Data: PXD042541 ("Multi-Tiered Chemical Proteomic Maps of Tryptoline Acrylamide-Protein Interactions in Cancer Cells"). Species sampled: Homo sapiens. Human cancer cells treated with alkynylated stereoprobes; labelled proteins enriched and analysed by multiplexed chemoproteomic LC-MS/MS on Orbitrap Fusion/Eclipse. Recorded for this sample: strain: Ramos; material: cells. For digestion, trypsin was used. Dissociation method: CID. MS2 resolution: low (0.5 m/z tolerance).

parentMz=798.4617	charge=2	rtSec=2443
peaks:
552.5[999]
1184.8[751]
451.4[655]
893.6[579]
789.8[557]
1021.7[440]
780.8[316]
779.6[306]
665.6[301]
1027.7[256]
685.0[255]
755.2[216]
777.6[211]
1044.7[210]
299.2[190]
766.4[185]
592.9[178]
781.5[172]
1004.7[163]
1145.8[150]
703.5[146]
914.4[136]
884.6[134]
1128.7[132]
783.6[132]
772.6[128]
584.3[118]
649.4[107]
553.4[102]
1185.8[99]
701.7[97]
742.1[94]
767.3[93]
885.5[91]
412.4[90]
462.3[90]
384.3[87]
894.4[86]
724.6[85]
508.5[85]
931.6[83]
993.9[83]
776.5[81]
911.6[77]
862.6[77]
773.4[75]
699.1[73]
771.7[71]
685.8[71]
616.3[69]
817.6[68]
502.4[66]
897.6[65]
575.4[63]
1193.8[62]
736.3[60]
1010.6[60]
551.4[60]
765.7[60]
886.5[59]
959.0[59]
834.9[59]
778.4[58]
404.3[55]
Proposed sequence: LNAIYQNNLTK(tmtpro)
Certainty: almost certain
Theoretical neutral mass: 1594.9003 Da | Share of listed intensity explained: 66% | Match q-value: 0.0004 | From protein: Glutathione reductase, mitochondrial (GSR, P00390) | Protein's organism: Homo sapiens
What each peak is: 299.2 (b3), 384.3 (a4), 412.4 (b4), 451.4 (y1), 502.4 (y6-H2O(2+)), 552.5 (y2), 553.4 (y2+i), 575.4 (b5), 592.9 (y7(2+)), 649.4 (y8(2+)), 665.6 (y3), 685.0 (y9(2+)), 703.5 (b6), 742.1 (y10(2+)), 779.6 (y4), 789.8 (parent-H2O(2+)), 817.6 (b7), 893.6 (y5), 931.6 (b8), 1004.7 (y6-NH3), 1021.7 (y6), 1027.7 (b9-NH3), 1044.7 (b9), 1128.7 (b10-NH3), 1145.8 (b10), 1184.8 (y7), 1185.8 (y7+i)